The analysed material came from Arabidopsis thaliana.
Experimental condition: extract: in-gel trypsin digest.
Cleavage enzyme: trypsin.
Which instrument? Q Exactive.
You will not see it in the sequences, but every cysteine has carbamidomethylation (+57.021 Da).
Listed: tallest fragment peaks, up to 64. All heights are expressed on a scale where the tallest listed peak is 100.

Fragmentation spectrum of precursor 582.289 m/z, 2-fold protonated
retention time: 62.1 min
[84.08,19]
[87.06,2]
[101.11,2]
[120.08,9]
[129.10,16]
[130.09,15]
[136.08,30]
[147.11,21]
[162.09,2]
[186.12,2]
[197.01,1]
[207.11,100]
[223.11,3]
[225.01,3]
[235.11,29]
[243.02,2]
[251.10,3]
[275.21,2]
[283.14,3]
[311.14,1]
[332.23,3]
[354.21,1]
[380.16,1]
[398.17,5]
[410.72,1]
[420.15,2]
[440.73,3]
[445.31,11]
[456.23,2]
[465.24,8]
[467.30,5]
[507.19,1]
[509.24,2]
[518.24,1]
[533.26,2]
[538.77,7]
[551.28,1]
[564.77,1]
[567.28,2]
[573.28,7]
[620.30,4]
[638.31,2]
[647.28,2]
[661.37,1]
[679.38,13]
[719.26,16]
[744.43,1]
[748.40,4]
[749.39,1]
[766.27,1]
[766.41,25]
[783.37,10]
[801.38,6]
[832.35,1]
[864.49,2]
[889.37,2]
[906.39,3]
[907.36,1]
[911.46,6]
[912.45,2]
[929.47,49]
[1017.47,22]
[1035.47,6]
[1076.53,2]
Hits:
#1 SFYSPDIGKK and a sodium ion in place of a proton (+21.982 Da), position not fixed by the fragments [90%]
Measured neutral mass: 1162.563 Da
Annotation:
84.08: K-NH3 immonium
101.11: K immonium
120.08: F immonium
129.10: y1-H2O
130.09: y1-NH3
136.08: Y immonium
147.11: y1
186.12: GK internal
207.11: a2
223.11: YS-CO internal
235.11: b2
251.10: YS internal
275.21: y2
283.14: FY-CO internal
311.14: FY internal
332.23: y3
380.16: b3-H2O
398.17: b3
445.31: y4
456.23: y8-H2O++
465.24: y8++
509.24: b9++
538.77: y9++
573.28: p-H2O++
661.37: y6-H2O
679.38: y6
719.26: b6
748.40: y7-H2O
766.41: y7
832.35: b7
889.37: b8
911.46: y8-H2O
912.45: y8-NH3
929.47: y8
1017.47: b9
1076.53: y9